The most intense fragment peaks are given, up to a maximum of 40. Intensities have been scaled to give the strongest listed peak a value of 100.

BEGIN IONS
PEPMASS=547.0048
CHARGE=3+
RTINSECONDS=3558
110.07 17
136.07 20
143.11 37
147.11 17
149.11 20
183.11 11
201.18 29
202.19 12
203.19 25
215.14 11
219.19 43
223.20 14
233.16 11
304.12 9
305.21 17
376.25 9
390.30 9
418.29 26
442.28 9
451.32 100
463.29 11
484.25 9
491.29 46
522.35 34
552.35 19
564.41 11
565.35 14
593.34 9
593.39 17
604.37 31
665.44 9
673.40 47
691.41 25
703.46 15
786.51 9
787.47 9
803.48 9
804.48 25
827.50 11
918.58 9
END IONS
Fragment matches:
451.32 → y1 +K[+304.2054]
522.35 → y2 +A
593.39 → y3 +A
491.29 → b1 +[+304.2054]-W
604.37 → b2 +L
691.41 → b3 +S
804.48 → b4 +L
673.40 → b3-H2O
463.29 → a1
Top candidate: [+304.2054]-WLSLLEAAK[+304.2054] (0.99)
Mods: an iTRAQ 8-plex tag on the N-terminus and an iTRAQ 8-plex tag on K9
Elemental formula: C63[13C]14H127N17[15N]2O19
Matched intensity: 41%
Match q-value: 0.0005
From protein: Nesprin-2 (SYNE2, Q8WXH0)
Measured neutral mass: 1637.993 Da
Stretches of unproven order: L5-E6

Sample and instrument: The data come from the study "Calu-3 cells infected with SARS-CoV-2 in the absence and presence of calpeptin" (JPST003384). Taxon: Homo sapiens. Conditions of this sample: strain: Calu-3; material: cells. Enzyme used for proteolysis: trypsin. Which instrument? TripleTOF 5600.